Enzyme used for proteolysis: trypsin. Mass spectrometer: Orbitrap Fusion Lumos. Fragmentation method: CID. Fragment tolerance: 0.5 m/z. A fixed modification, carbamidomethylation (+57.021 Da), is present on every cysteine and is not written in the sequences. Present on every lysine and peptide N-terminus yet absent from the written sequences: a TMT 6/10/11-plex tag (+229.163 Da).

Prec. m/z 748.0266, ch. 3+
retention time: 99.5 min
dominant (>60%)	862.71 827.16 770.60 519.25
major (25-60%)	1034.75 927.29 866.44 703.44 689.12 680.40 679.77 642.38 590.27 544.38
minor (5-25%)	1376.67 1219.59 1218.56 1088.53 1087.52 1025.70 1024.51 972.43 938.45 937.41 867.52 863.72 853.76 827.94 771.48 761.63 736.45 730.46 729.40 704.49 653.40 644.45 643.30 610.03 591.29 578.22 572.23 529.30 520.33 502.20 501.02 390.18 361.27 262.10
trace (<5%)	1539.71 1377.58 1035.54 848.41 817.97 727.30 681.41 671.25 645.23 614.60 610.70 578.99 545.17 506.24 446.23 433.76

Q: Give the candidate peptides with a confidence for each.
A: MPAISDQDMSAYLAEQSR
ID confidence: confident
Also possible: none close

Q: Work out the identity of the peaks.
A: {"y2": 262.10, "b1": 361.27, "y3": 390.18, "y7++": 433.76, "y4": 519.25, "y4 13C": 520.33, "b3": 529.30, "b8++": 544.38, "y5-H2O": 572.23, "y10++": 578.22, "y5": 590.27, "y5 13C": 591.29, "b9++": 610.03, "b4": 642.38, "b4 13C": 643.30, "b10-H2O++": 644.45, "b10++": 653.40, "b11-H2O++": 679.77, "b11++": 689.12, "y6": 703.44, "y6 13C": 704.49, "b5": 729.40, "b12-H2O++": 761.63, "b12++": 770.60, "b13-H2O++": 817.97, "b13++": 827.16, "b14++": 862.71, "y7": 866.44, "y7 13C": 867.52, "b15++": 927.29, "y8": 937.41, "b7": 972.43, "y9": 1024.51, "y9 13C": 1025.70, "b17++": 1034.75, "b8": 1087.52, "b9": 1218.56, "b11": 1376.67, "b11 13C": 1377.58, "b12": 1539.71}

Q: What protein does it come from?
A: Plexin-A1 (PLXNA1, Q9UIW2), residues 1823 to 1840.

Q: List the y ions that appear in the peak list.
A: y2, y3, y4, y5, y6, y7, y8, y9 and y10.

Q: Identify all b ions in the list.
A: b1, b3, b4, b5, b7, b8, b9, b10, b11, b12, b13, b14, b15 and b17.

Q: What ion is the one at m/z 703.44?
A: m/z 703.44 is y6: the last 6 residues (LAEQSR), charge 1+.